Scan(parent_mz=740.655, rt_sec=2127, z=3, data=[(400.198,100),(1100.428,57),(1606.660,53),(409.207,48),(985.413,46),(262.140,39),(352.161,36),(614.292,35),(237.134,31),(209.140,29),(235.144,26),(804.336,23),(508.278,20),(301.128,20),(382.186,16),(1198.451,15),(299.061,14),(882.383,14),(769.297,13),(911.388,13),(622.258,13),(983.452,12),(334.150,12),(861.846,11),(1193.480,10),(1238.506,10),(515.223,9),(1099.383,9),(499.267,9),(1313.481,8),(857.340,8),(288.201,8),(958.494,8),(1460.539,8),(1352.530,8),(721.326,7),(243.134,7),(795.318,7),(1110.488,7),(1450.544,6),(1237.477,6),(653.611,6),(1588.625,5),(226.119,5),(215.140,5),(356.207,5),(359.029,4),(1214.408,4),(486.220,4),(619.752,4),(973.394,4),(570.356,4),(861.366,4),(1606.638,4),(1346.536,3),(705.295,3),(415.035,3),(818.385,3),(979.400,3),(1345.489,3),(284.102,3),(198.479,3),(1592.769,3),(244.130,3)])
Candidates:
#1 VYHVDPSANHDGC(cam)MEVFDK, firm, 99%
Elemental formula: C95H138N26O32S2
Intensity explained: 68%
Bond coverage: 10 of 18
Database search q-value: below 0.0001
Protein: 1,3-beta-glucanosyltransferase (SMACR_04192, A0A8S8ZG57)
Protein's organism: Sordaria macrospora
Measured neutral mass: 2218.943 Da
Residues the ladder does not order: V1-Y2, P6-N9, G12-E15, D18-K19
Matched peaks: 400.198 b(3) | 1100.428 y(9) | 1606.660 y(14) | 409.207 y(3) | 985.413 y(8) | 262.140 y(2) | 352.161 internal HVD | 614.292 b(5) | 237.134 internal HV | 209.140 internal HV-CO | 235.144 a(2) | 508.278 y(4) | 301.128 internal YH | 382.186 b(3)-H2O | 622.258 internal PSANHD | 983.452 b(9) | 515.223 internal YHVD | 499.267 b(4) | 795.318 y(14)-NH3(2+) | 1237.477 y(10) | 1588.625 y(14)-H2O | 979.400 y(17)(2+) | 244.130 y(2)-H2O

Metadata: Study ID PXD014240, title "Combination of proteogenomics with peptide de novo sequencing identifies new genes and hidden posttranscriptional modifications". Species sampled: Sordaria macrospora. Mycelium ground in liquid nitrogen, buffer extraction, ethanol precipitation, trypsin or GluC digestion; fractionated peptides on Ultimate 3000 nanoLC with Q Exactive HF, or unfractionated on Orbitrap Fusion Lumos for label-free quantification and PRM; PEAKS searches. Conditions of this sample: strain: R19027 (wild type); genotype: wild type; genome: PRJNA391581; material: mycelium; time: 7 days; medium: BMM liquid medium; method: trypsin digestion, pH 8. The peptides come from proteins digested with trypsin.